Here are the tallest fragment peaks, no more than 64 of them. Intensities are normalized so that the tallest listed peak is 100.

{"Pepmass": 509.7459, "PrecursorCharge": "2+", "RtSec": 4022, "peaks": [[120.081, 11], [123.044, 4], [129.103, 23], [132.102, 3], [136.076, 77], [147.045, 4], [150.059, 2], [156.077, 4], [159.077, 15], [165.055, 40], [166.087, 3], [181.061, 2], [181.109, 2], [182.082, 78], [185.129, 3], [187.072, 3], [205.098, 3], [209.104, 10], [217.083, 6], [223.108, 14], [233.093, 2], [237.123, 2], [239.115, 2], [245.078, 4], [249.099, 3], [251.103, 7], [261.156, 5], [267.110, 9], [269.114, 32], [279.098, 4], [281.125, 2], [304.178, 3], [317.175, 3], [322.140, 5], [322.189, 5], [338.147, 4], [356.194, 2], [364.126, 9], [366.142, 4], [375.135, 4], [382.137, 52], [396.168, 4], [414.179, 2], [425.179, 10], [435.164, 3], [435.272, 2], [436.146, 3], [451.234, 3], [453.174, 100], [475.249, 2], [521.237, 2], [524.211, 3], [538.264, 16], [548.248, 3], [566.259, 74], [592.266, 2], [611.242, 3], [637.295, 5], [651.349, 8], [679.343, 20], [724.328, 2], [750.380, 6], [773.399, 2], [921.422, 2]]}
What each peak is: [(182.082, "y1"), (269.114, "y2"), (245.078, "b2"), (382.137, "b3"), (453.174, "b4"), (566.259, "b5"), (679.343, "b6"), (750.380, "b7"), (251.103, "y2-H2O"), (322.140, "y3-H2O"), (364.126, "b3-H2O"), (435.164, "b4-H2O"), (548.248, "b5-H2O"), (217.083, "a2"), (425.179, "a4"), (538.264, "a5"), (651.349, "a6"), (159.077, "int(AS)"), (181.109, "int(HA-CO)"), (185.129, "int(AL)"), (209.104, "int(HA)"), (239.115, "int(EH-CO)"), (249.099, "int(EH-H2O)"), (267.110, "int(EH)"), (322.189, "int(HAL)"), (338.147, "int(EHA)"), (435.272, "int(HALI)"), (451.234, "int(EHAL)"), (136.076, "imm Y")]
What it could be:
1) DEHALIASY | 99%
Modifications: none
Theoretical neutral mass: 1017.4767 Da
Source protein: Dystrobrevin beta (DTNB, O60941)
Organism: Homo sapiens

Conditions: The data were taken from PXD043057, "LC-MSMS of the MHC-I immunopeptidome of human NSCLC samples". Taxonomy: Homo sapiens. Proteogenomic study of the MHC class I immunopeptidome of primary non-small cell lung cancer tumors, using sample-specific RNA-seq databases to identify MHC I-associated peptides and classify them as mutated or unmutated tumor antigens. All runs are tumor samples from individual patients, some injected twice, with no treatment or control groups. The peptides went into the measurement without being digested by a protease. Note that the instrument was orbitrap.